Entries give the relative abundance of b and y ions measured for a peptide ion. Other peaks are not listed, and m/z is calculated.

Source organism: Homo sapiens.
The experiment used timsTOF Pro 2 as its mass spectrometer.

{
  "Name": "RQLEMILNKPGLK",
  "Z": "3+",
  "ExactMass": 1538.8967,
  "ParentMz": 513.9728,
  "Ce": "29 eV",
  "mzs": [260.197, 317.218, 385.250, 386.213, 398.251, 414.271, 527.294, 542.366, 656.409, 658.334, 697.403, 769.493, 771.418, 882.577, 884.502, 998.545, 1013.618, 1126.640, 1142.660],
  "intensities": [27, 36, 31, 21, 55, 64, 55, 12, 37, 51, 25, 100, 54, 13, 38, 17, 11, 11, 10],
  "annotation": ["y2+", "y3+", "y7++", "b6++", "b3+", "y4+", "b4+", "y5+", "y6+", "b5+", "b12++", "y7+", "b6+", "y8+", "b7+", "b8+", "y9+", "b9+", "y10+"]
}

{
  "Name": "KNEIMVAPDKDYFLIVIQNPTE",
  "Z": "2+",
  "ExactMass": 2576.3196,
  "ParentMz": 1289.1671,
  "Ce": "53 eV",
  "mzs": [460.204, 588.262, 701.346, 715.381, 786.418, 998.498],
  "intensities": [100, 41, 39, 51, 54, 36],
  "annotation": ["y4+", "y5+", "y6+", "b6+", "b7+", "b9+"]
}

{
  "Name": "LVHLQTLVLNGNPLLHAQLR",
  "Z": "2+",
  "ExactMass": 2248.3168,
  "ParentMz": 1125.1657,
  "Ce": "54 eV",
  "mzs": [350.219, 463.303, 487.299, 591.361, 624.358, 692.409, 737.442, 805.493, 904.561, 947.578, 1017.646, 1061.621, 1118.643, 1232.686, 1345.770, 1444.838, 1557.922],
  "intensities": [90, 49, 40, 45, 71, 56, 53, 19, 21, 100, 12, 22, 33, 12, 29, 21, 13],
  "annotation": ["b3+", "b4+", "y4+", "b5+", "y5+", "b6+", "y6+", "b7+", "b8+", "y8+", "b9+", "y9+", "y10+", "y11+", "y12+", "y13+", "y14+"]
}